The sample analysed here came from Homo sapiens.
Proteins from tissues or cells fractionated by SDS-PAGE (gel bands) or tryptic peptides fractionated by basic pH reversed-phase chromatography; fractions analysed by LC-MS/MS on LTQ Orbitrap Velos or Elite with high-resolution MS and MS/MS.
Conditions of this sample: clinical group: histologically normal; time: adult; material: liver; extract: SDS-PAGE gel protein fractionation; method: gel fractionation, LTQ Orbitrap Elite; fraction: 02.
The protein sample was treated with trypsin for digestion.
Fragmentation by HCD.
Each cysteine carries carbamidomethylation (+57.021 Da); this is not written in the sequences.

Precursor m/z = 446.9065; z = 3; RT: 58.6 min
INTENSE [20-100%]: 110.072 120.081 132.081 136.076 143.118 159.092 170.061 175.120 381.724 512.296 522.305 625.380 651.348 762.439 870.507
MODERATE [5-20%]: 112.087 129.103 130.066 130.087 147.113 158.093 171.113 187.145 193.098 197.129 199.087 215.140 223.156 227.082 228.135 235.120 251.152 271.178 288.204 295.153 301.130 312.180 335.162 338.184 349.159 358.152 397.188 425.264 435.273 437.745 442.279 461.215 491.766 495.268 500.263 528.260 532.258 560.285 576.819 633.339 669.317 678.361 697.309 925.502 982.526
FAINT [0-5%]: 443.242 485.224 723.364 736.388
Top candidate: WGLGYHLSLHR
Posterior probability: 0.80
Alternatives: WGIGYHLSLHR, 0.20
The I/L forms fit the peaks equally well.
Observed mass: 1337.698 Da
Fragment ions for the leading candidate: 110.072 Imm-H | 112.087 Imm-R-17 | 136.076 Imm-Y | 143.118 int GL-28 | 158.093 y1-17 | 159.092 Imm-W | 171.113 int GL | 175.120 y1 | 223.156 int HL-28 | 228.135 int GLG | 251.152 int HL | 295.153 y2-17 | 301.130 int YH | 312.180 y2 | 338.184 int HLS | 358.152 int GYH | 381.724 y6(2+) | 425.264 y3 | 491.766 y8(2+) | 495.268 y4-17 | 512.296 y4 | 576.819 y10(2+) | 625.380 y5 | 762.439 y6 | 925.502 y7 | 982.526 y8